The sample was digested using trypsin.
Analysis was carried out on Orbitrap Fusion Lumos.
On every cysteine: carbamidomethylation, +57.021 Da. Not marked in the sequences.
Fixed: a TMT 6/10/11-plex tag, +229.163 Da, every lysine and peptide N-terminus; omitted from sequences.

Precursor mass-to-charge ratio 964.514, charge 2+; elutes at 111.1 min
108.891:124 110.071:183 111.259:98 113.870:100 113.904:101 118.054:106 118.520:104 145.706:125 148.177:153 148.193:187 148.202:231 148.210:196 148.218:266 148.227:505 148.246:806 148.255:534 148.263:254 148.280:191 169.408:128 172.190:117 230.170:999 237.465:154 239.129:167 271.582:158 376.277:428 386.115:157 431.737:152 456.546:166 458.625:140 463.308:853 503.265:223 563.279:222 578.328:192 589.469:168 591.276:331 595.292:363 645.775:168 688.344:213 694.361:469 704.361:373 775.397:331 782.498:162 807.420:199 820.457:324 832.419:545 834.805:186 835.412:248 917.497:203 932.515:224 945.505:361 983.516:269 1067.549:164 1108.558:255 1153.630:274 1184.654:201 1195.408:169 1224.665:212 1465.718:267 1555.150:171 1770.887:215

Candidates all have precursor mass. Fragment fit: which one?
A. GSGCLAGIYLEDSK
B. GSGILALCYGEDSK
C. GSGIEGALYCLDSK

A, GSGCLAGIYLEDSK. A count of matched b and y ions gives 14 for A, 4 for B and 4 for C.

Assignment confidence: 99%
Labelled peaks:
tag ion 230.170
y2 463.308
b7 832.419
y1 376.277
b5 704.361
b8 945.505
b4 591.276
b6 775.397
y5 820.457
y8 1153.630
y6 983.516
b12 1465.718
b9 1108.558
a4 563.279
y9 1224.665
y3 578.328